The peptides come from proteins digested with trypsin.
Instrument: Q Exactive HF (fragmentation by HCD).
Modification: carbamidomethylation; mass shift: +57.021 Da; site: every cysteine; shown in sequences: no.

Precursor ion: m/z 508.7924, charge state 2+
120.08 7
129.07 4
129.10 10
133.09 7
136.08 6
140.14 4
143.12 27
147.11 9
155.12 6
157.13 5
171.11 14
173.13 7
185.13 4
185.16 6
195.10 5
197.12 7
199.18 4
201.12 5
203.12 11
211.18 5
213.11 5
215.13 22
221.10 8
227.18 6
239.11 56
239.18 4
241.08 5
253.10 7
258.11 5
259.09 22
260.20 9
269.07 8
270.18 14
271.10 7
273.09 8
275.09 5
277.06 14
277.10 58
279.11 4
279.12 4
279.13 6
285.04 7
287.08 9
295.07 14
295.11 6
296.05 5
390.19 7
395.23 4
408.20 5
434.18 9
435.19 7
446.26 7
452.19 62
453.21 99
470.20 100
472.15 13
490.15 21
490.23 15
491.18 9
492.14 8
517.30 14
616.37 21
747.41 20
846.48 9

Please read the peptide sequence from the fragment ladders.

The precursor ion at m/z 508.7924 carries charge 2+, so its neutral mass is 1015.570 Da.

Here is the y series, read from the C-terminus and starting from water plus a proton (19.018):
y1 147.11: +128.09 = K
y2 260.20: +113.09 = L/I
y(n) 446.26: +186.06 = a gap that could be W, or A + D, or E + G
y(n) 517.30: +71.04 = A
y(n) 616.37: +99.07 = V
y(n) 747.41: +131.04 = M
y(n) 846.48: +99.07 = V
Mass difference, last y ion to MH+: 170.10 = a gap that could be A + V, or G + L/I

For the b series, read from the N-terminus and start from a proton (1.007):
b2 171.11: +170.10 = a gap that could be A + V, or G + L/I
b3 270.18: +99.07 = V

That gives (170.10 Da)VMVA(186.06 Da)LK; these steps do not settle the rest. Any L could be I.

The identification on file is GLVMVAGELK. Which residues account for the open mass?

GL weighs 170.106, for the gap of 170.10.
GE weighs 186.064, for the gap of 186.06.
Calculated mass 1015.574 Da; observed 1015.570 Da.

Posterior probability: 99%
Ion assignments:
147.11	y1
260.20	y2
446.26	y4
517.30	y5
616.37	y6
747.41	y7
846.48	y8
171.11	b2
270.18	b3
129.10	y1-H2O
143.12	a2